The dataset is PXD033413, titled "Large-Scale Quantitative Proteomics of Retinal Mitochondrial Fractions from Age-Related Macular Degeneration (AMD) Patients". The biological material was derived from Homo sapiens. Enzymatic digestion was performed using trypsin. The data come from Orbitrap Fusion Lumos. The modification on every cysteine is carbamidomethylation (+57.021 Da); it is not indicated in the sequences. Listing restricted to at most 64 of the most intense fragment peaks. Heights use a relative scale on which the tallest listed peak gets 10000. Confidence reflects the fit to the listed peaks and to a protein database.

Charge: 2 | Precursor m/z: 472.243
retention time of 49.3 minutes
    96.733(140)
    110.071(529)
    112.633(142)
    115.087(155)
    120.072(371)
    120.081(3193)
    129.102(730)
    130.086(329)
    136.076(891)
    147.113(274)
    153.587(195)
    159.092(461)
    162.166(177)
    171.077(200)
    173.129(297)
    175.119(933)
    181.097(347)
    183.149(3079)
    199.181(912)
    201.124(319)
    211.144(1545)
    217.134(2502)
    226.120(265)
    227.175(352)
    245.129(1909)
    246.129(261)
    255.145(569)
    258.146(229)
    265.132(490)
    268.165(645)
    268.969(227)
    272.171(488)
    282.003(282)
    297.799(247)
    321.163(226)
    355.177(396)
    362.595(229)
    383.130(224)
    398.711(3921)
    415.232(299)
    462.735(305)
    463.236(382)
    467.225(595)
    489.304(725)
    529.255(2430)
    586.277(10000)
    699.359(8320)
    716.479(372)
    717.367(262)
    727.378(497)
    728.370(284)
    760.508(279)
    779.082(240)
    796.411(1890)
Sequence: FPLGPCPR (99%)
Modified residues: only the fixed ones
Monoisotopic mass: 942.4746 Da
Bonds covered: 6 of 7
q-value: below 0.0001
Organism: Homo sapiens
Measured neutral mass: 942.471 Da
Order taken from the database: P5-C6
Fragment matches:
    96.733(140) (n/a)
    110.071(529) (n/a)
    112.633(142) (n/a)
    115.087(155) (n/a)
    120.072(371) (n/a)
    120.081(3193) (immonium F)
    129.102(730) (n/a)
    130.086(329) (n/a)
    136.076(891) (n/a)
    147.113(274) (n/a)
    153.587(195) (n/a)
    159.092(461) (n/a)
    162.166(177) (n/a)
    171.077(200) (n/a)
    173.129(297) (n/a)
    175.119(933) (y1)
    181.097(347) (n/a)
    183.149(3079) (PL-CO internal)
    199.181(912) (n/a)
    201.124(319) (n/a)
    211.144(1545) (PL internal)
    217.134(2502) (a2)
    226.120(265) (n/a)
    227.175(352) (n/a)
    245.129(1909) (b2)
    246.129(261) (n/a)
    255.145(569) (y2-NH3)
    258.146(229) (n/a)
    265.132(490) (y4^2+)
    268.165(645) (PLG internal)
    268.969(227) (n/a)
    272.171(488) (y2)
    282.003(282) (n/a)
    297.799(247) (n/a)
    321.163(226) (n/a)
    355.177(396) (n/a)
    362.595(229) (n/a)
    383.130(224) (n/a)
    398.711(3921) (y7^2+)
    415.232(299) (b4)
    462.735(305) (n/a)
    463.236(382) (precursor-H2O^2+)
    467.225(595) (n/a)
    489.304(725) (n/a)
    529.255(2430) (y4)
    586.277(10000) (y5)
    699.359(8320) (y6)
    716.479(372) (n/a)
    717.367(262) (n/a)
    727.378(497) (n/a)
    728.370(284) (n/a)
    760.508(279) (n/a)
    779.082(240) (n/a)
    796.411(1890) (y7)